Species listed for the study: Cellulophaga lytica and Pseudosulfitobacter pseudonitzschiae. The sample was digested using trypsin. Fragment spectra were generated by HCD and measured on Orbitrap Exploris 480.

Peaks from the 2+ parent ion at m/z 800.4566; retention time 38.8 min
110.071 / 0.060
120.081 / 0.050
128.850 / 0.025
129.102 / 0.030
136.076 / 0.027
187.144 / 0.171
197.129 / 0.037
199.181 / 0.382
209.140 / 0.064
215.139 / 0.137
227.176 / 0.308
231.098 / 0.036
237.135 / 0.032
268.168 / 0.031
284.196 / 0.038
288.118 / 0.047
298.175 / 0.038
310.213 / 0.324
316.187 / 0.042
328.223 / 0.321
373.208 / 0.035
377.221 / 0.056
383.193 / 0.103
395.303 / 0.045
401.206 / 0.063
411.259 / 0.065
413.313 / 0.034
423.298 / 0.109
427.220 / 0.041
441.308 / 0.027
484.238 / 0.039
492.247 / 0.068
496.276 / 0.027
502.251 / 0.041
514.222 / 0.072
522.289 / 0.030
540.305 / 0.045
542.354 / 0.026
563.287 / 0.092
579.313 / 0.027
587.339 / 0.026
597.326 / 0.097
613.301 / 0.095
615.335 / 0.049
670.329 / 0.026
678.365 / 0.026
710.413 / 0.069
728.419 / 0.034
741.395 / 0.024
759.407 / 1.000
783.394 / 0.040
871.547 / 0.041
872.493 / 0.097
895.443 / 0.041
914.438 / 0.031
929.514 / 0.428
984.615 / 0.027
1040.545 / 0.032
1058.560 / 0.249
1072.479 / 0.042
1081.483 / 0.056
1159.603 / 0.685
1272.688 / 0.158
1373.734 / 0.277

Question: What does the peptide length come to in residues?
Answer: Residue count: 15.

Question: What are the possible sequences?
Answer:
- IITITEGIPVADMVK, probability 99%

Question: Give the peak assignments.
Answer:
y(3) 377.221
y(4) 492.247
y(5) 563.287
y(7) 759.407
y(8) 872.493
y(9) 929.514
y(10) 1058.560
y(11) 1159.603
y(12) 1272.688
y(13) 1373.734
b(2) 227.176
b(3) 328.223
b(4) 441.308
b(5) 542.354
b(7) 728.419
y(1)-H2O 129.102
y(7)-H2O 741.395
y(10)-H2O 1040.545
y(13)-H2O++ 678.365
b(3)-H2O 310.213
b(4)-H2O 423.298
b(7)-H2O 710.413
a(2) 199.181
a(4) 413.313
internal IT-CO 187.144
internal PV 197.129
internal IT 215.139
internal TE 231.098
internal GIP 268.168
internal TEG 288.118
internal TIT-H2O 298.175
internal TIT 316.187
internal PVAD 383.193
internal ITEG 401.206
internal PVADMV 613.301

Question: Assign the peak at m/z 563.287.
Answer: The signal at m/z 563.287 corresponds to y(5), namely the last 5 residues (ADMVK), charge 1+.

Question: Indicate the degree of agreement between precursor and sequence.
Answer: Calculated m/z 800.4549 implies an error of +2.1 ppm.

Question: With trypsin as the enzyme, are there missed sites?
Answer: Missed sites: 0.

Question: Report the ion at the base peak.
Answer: m/z 759.407 is due to y(7), that is, the last 7 residues (PVADMVK), charge 1+.